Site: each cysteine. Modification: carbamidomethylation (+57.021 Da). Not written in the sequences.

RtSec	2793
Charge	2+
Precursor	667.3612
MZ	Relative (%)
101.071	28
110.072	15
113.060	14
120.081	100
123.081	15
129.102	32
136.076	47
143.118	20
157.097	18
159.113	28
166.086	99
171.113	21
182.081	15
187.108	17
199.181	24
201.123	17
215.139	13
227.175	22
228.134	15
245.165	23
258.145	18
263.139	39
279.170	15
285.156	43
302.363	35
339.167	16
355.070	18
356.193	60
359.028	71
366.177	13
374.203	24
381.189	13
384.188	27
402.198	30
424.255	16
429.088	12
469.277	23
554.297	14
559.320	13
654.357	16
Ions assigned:
| m/z | ion |
|---|---|
| 166.086 | y1 +F |
| 279.170 | y2 +L |
| 157.097 | b2 +GV |
| 285.156 | b3 +Q |
| 356.193 | b4 +A |
| 469.277 | b5 +L |
| 654.357 | b7 +QG |
| 339.167 | b4-NH3 |
| 129.102 | a2 |
| 228.134 | int(GIG) |
| 258.145 | int(IGS) |
| 101.071 | imm(Q) |
| 120.081 | imm(F) |
Putative peptide: GVQALQGIGSSGLF (confidence 99%)
Mods: none; Formula: C59H96N16O19; Bonds covered: 7 of 13; Neutral mass: 1332.708 Da; Cleavage: one end was not made by the enzyme; Order taken from the database: G1-V2, Q6-G7, I8-G12

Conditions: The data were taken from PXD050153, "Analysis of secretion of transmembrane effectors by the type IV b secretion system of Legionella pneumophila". Species sampled: Legionella pneumophila. Protein cleavage by trypsin. Spectra were recorded on Q Exactive using HCD fragmentation.